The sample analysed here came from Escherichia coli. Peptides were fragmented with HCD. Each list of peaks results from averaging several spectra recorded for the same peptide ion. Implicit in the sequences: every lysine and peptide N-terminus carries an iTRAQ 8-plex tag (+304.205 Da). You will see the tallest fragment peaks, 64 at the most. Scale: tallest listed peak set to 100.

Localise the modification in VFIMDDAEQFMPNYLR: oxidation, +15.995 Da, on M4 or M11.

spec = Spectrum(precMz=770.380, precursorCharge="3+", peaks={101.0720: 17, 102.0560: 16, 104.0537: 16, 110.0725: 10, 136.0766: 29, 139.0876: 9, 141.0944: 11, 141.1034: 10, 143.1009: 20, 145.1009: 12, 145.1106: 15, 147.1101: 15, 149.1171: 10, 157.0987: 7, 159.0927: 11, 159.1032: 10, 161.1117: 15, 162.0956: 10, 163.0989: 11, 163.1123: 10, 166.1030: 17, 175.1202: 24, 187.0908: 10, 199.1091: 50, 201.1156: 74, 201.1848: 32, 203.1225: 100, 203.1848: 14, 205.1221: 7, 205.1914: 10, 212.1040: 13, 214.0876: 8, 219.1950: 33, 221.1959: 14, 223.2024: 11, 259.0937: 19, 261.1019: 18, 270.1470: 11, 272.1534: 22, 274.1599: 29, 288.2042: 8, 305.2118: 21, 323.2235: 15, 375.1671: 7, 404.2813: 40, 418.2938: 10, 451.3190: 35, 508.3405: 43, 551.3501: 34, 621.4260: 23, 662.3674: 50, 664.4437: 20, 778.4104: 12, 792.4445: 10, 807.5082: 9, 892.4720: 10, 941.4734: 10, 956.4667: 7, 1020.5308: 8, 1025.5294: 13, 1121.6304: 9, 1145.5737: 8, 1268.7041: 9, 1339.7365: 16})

Compatible with y7 at 956.4667 and b6 at 1025.5294: M11. Not compatible: M4. The site is M11, that is, VFIMDDAEQFM[Oxidation]PNYLR.

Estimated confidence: very strong
Assignments: {"y1 +R": 175.1202, "y2 +L": 288.2042, "y5 +PNY": 662.3674, "y7 +FM[Oxidation]": 956.4667, "b1 +V": 404.2813, "b2 +F": 551.3501, "b3 +I": 664.4437, "b6 +MDD": 1025.5294, "y7-CH4SO": 892.4720, "y8-CH4SO": 1020.5308, "internal-PNY": 375.1671, "imm(Q)": 101.0720, "imm(E)": 102.0560, "imm(M)": 104.0537, "imm(Y)": 136.0766, "tag ion": 305.2118}